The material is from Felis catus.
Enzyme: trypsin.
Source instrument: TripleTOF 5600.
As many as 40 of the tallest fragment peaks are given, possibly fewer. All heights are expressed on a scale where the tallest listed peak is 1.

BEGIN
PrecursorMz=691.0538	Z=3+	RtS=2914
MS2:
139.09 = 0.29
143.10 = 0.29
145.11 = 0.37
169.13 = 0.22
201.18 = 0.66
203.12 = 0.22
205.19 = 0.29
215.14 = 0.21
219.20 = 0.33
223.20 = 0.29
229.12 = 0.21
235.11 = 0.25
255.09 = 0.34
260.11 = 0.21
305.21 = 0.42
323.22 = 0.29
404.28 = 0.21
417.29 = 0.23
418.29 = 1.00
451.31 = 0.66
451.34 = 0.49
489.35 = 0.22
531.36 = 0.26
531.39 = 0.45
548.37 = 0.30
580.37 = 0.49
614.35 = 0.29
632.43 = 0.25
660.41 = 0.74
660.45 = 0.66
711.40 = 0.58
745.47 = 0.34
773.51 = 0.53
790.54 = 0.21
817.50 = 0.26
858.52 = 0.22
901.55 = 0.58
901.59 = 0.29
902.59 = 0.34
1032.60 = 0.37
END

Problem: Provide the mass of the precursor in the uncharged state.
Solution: Evaluating 3 × (m/z − 1.00728) gives 2070.140 Da.

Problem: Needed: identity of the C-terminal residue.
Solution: Lysine, written K.

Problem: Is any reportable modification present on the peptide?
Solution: Yes. To report: an iTRAQ 8-plex tag on the N-terminus and an iTRAQ 8-plex tag on K12.

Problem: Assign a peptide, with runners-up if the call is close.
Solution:
  [iTRAQ8plex]-ILELQMQSIMEK[iTRAQ8plex] [99%]

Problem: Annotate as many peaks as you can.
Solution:
whole tag 305.21
b1 418.29
y1 451.31
b2 531.39
y2 580.37
a3 632.43
b3 660.41
y3 711.40
b4 773.51
b5 901.55
b6 1032.60

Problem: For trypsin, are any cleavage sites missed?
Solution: Missed cleavages: none.

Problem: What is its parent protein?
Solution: RNA helicase (IFIH1, A0ABI7Z9Z0), residues 873 to 884.

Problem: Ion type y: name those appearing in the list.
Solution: y1, y2 and y3.

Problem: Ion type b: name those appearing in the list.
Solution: b1, b2, b3, b4, b5 and b6.